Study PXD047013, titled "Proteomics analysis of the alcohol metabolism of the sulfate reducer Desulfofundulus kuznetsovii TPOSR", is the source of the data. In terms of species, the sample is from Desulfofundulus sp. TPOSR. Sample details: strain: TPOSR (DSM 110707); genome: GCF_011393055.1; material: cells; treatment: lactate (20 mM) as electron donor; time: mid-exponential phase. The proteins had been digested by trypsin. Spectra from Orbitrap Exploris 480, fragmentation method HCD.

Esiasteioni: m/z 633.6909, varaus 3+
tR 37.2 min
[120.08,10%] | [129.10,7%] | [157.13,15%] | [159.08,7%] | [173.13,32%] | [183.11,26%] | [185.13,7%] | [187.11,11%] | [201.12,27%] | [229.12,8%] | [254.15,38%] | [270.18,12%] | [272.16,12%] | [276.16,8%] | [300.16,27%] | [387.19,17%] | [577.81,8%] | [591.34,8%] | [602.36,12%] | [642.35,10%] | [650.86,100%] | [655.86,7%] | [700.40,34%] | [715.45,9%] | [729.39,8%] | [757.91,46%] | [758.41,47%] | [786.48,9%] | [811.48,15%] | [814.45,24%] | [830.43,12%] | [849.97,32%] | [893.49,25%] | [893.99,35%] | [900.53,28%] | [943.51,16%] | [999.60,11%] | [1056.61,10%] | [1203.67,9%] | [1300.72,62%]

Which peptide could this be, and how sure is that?
- LSAIDVPFLLNRFHEK (99%)

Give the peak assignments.
120.08 = imm. F, 129.10 = y1-H2O, 157.13 = internal-AI-CO, 159.08 = internal-SA, 173.13 = a2, 183.11 = b2-H2O, 185.13 = internal-AI, 201.12 = b2, 229.12 = internal-ID, 254.15 = b3-H2O, 272.16 = b3, 276.16 = y2, 300.16 = internal-AID, 387.19 = internal-SAID, 642.35 = y10-NH3^2+, 650.86 = y10^2+, 700.40 = y11^2+, 757.91 = y12^2+, 758.41 = y12^2+ isotope, 814.45 = y13^2+, 830.43 = y6, 849.97 = y14^2+, 893.49 = y15^2+, 893.99 = y15^2+ isotope, 943.51 = y7, 1056.61 = y8, 1203.67 = y9, 1300.72 = y10

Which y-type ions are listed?
y2, y6, y7, y8, y9, y10, y11, y12, y13, y14 and y15.